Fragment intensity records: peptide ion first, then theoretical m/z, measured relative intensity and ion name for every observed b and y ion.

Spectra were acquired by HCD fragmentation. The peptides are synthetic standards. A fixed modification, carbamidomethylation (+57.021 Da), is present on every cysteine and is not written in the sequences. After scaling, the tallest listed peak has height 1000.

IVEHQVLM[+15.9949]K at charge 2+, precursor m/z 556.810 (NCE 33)
147.113=385 <y1>
386.213=548 <y6(2+)>
407.232=425 <y3>
500.268=1000 <y8(2+)>
607.320=554 <b5>
634.359=396 <y5>
706.388=476 <b6>
771.418=457 <y6>

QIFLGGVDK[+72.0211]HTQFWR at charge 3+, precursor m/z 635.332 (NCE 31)
175.119=952 <y1>
242.150=465 <b2>
361.198=148 <y2>
389.218=237 <b3>
437.720=84 <y6(2+)>
537.778=318 <y7(2+)>
595.291=188 <y8(2+)>
673.336=258 <y10(2+)>
701.847=1000 <y11(2+)>
737.373=425 <y5>
758.389=919 <y12(2+)>
772.399=79 <b13(2+)>
830.441=29 <b8>
831.923=207 <y13(2+)>
874.432=648 <y6>
1074.548=216 <y7>
1189.575=138 <y8>
1402.686=180 <y11>

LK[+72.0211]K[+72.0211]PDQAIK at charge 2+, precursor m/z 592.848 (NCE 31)
147.113=264 <y1>
230.150=25 <y4(2+)>
260.197=82 <y2>
314.207=489 <b2>
331.234=78 <y3>
363.705=31 <b5(2+)>
427.735=10 <b6(2+)>
436.248=124 <y7(2+)>
459.293=180 <y4>
463.253=34 <b7(2+)>
514.324=227 <b3>
536.306=300 <y8(2+)>
574.320=96 <y5>
671.372=1000 <y6>
726.403=48 <b5>
871.488=548 <y7>
925.499=50 <b7>
1071.604=41 <y8>

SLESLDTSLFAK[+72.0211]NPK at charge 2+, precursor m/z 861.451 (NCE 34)
147.113=157 <y1>
201.123=1000 <b2>
244.166=498 <y2>
330.166=345 <b3>
358.208=562 <y3>
417.198=245 <b4>
530.282=60 <b5>
558.325=331 <y4>
629.362=430 <y5>
645.309=28 <b6>
776.430=523 <y6>
889.514=259 <y7>
976.546=322 <y8>
1077.594=359 <y9>
1192.621=629 <y10>
1305.705=181 <y11>
1392.737=200 <y12>
1521.780=87 <y13>

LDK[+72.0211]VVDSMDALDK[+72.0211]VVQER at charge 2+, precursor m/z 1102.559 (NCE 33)
175.119=650 <y1>
229.118=104 <b2>
304.162=166 <y2>
429.234=989 <b3>
432.220=172 <y3>
528.303=144 <b4>
531.289=242 <y4>
630.357=190 <y5>
830.473=238 <y6>
945.500=292 <y7>
1058.584=131 <y8>
1129.621=315 <y9>
1244.648=266 <y10>
1259.619=158 <b11>
1375.689=141 <y11>
1462.721=305 <y12>
1577.748=1000 <y13>
1673.830=177 <b14>
1676.816=476 <y14>
1775.884=103 <y15>

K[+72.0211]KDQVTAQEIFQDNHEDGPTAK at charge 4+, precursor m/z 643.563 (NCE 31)
147.113=424 <y1>
218.150=249 <y2>
222.626=3 <b3(2+)>
286.656=78 <b4(2+)>
319.198=23 <y3>
329.218=62 <b2>
336.190=131 <b5(2+)>
386.714=372 <b6(2+)>
416.250=109 <y4>
422.232=101 <b7(2+)>
427.704=40 <y8(2+)>
444.245=170 <b3>
473.272=454 <y5>
484.725=201 <y9(2+)>
486.261=84 <b8(2+)>
542.239=234 <y10(2+)>
550.783=174 <b9(2+)>
572.304=543 <b4>
588.299=157 <y6>
606.268=227 <y11(2+)>
671.372=573 <b5>
679.802=1000 <y12(2+)>
700.327=4 <b17(3+)>
717.341=125 <y7>
719.335=67 <b18(3+)>
736.344=593 <y13(2+)>
772.420=325 <b6>
785.368=8 <b20(3+)>
800.866=399 <y14(2+)>
843.457=207 <b7>
854.400=341 <y8>
864.895=205 <y15(2+)>
900.413=260 <y16(2+)>
950.937=101 <y17(2+)>
968.443=146 <y9>
971.516=126 <b8>
992.474=17 <b16(2+)>
1083.470=226 <y10>
1100.558=38 <b9>
1211.529=114 <y11>
1213.642=15 <b10>
1358.597=118 <y12>
1471.681=27 <y13>
1600.724=21 <y14>

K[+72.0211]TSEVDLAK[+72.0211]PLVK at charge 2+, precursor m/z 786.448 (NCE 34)
147.113=121 <y1>
246.181=108 <y2>
302.171=281 <b2>
359.265=20 <y3>
389.203=129 <b3>
456.318=1000 <y4>
518.246=92 <b4>
617.314=27 <b5>
656.434=176 <y5>
727.471=169 <y6>
840.555=139 <y7>
916.462=20 <b8>
955.582=293 <y8>
1054.651=187 <y9>
1183.693=85 <y10>
1270.725=316 <y11>
1371.773=103 <y12>

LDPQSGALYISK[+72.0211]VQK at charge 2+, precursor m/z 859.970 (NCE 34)
147.113=163 <y1>
229.118=68 <b2>
275.171=204 <y2>
326.171=48 <b3>
374.240=233 <y3>
454.230=60 <b4>
469.271=15 <y7(2+)>
541.262=52 <b5>
574.356=167 <y4>
598.283=17 <b6>
633.359=79 <y11(2+)>
661.388=651 <y5>
669.320=111 <b7>
697.388=34 <y12(2+)>
745.914=363 <y13(2+)>
774.472=460 <y6>
782.404=68 <b8>
937.535=637 <y7>
945.468=42 <b9>
1050.619=424 <y8>
1121.656=147 <y9>
1178.678=413 <y10>
1265.710=1000 <y11>
1345.700=16 <b12>
1393.769=80 <y12>
1490.821=42 <y13>

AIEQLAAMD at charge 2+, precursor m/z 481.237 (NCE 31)
134.045=1000 <y1>
185.128=418 <b2>
265.085=630 <y2>
314.171=104 <b3>
336.122=81 <y3>
407.159=24 <y4>
442.230=350 <b4>
520.244=27 <y5>
555.314=261 <b5>
626.351=495 <b6>
648.302=17 <y6>
697.388=427 <b7>
828.428=248 <b8>

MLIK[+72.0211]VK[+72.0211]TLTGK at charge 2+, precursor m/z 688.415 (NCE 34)
147.113=130 <y1>
204.134=195 <y2>
245.132=847 <b2>
305.182=322 <y3>
358.216=127 <b3>
418.266=167 <y4>
509.811=154 <y8(2+)>
519.314=362 <y5>
558.332=116 <b4>
566.353=150 <y9(2+)>
615.362=24 <b10(2+)>
657.400=57 <b5>
719.430=618 <y6>
818.498=941 <y7>
1018.614=1000 <y8>
1131.698=541 <y9>
1244.782=73 <y10>

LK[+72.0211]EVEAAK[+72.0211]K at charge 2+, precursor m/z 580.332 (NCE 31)
147.113=188 <y1>
314.207=586 <b2>
347.229=255 <y2>
418.266=168 <y3>
443.250=218 <b3>
489.303=233 <y4>
523.790=236 <y8(2+)>
542.318=57 <b4>
618.346=305 <y5>
671.361=11 <b5>
717.414=352 <y6>
742.398=15 <b6>
813.435=23 <b7>
846.457=1000 <y7>
1013.551=4 <b8>
1046.573=119 <y8>

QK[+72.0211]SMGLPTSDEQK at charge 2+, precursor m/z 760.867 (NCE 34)
147.113=60 <y1>
275.171=72 <y2>
329.182=148 <b2>
402.690=23 <y7(2+)>
404.214=58 <y3>
416.214=66 <b3>
519.241=58 <y4>
559.263=8 <b10(2+)>
604.276=17 <b5>
606.273=123 <y5>
707.321=64 <y6>
804.373=1000 <y7>
917.457=88 <y8>
974.479=233 <y9>
1105.519=121 <y10>
1192.551=359 <y11>
1246.562=4 <b11>
1374.621=5 <b12>
1392.667=20 <y12>

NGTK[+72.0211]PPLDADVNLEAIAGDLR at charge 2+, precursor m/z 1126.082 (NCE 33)
172.072=81 <b2>
175.119=164 <y1>
273.119=62 <b3>
288.203=756 <y2>
403.230=24 <y3>
460.251=40 <y4>
473.235=32 <b4>
531.289=126 <y5>
644.373=49 <y6>
715.410=192 <y7>
841.441=77 <y16(2+)>
844.452=134 <y8>
889.968=1000 <y17(2+)>
957.536=85 <y9>
1071.579=199 <y10>
1170.648=313 <y11>
1285.675=123 <y12>
1356.712=354 <y13>
1471.739=219 <y14>
1584.823=91 <y15>
1681.875=252 <y16>
1778.928=542 <y17>

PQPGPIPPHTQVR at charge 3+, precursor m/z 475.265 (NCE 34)
175.119=214 <y1>
226.119=329 <b2>
320.680=76 <y5(2+)>
369.206=119 <y6(2+)>
380.193=45 <b4>
402.246=32 <y3>
417.733=451 <y7(2+)>
461.251=14 <b9(2+)>
477.246=105 <b5>
503.294=103 <y4>
551.312=10 <y10(2+)>
590.330=159 <b6>
599.838=21 <y11(2+)>
640.353=102 <y5>
737.405=268 <y6>
834.458=1000 <y7>
947.542=44 <y8>
1044.595=32 <y9>
1101.616=51 <y10>